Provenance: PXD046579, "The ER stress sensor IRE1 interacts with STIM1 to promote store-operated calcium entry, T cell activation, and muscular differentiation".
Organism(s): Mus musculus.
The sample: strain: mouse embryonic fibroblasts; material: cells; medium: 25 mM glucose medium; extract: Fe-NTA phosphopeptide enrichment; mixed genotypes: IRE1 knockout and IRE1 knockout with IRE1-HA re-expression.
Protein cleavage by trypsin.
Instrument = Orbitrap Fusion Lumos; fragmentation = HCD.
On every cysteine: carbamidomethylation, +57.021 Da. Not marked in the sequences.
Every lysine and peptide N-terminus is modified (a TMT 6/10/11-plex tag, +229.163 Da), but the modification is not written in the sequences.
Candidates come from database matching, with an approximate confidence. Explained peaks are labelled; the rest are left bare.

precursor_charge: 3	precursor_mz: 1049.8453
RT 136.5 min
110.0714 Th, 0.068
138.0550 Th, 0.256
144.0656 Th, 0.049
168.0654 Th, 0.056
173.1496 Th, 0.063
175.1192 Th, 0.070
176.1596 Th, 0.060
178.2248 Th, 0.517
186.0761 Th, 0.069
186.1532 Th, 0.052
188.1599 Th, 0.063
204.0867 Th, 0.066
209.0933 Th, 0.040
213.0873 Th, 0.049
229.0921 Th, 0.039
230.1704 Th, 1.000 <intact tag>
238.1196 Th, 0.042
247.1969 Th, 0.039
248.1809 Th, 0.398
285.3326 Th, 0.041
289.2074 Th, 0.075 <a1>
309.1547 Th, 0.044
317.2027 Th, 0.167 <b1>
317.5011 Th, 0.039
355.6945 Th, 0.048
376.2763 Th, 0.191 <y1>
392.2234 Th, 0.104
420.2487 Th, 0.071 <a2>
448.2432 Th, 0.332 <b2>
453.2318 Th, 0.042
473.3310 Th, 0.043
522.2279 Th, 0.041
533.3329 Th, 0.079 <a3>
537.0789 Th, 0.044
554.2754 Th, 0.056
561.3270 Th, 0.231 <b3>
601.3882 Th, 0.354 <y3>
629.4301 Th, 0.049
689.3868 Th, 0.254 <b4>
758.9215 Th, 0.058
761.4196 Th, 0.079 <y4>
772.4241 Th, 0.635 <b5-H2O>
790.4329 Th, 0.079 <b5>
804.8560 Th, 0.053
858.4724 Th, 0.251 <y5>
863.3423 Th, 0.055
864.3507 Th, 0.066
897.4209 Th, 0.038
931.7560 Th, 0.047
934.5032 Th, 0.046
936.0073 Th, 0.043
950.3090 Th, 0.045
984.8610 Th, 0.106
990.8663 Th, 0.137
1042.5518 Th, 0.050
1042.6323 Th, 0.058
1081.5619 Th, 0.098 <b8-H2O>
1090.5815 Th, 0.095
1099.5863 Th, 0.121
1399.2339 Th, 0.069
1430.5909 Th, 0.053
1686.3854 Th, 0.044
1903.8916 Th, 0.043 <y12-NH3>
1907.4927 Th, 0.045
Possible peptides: {"SMLQTPPDQNLS(ph)GSKS(ph)PCPQK": "less likely", "SMLQT(ph)PPDQNLSGSKS(ph)PCPQK": "less likely", "SMLQTPPDQNLSGS(ph)KS(ph)PCPQK": "less likely", "SMLQT(ph)PPDQNLS(ph)GSKSPCPQK": "less likely"}
Positional isomers that this scan does not fully resolve.
Taxon: Mus musculus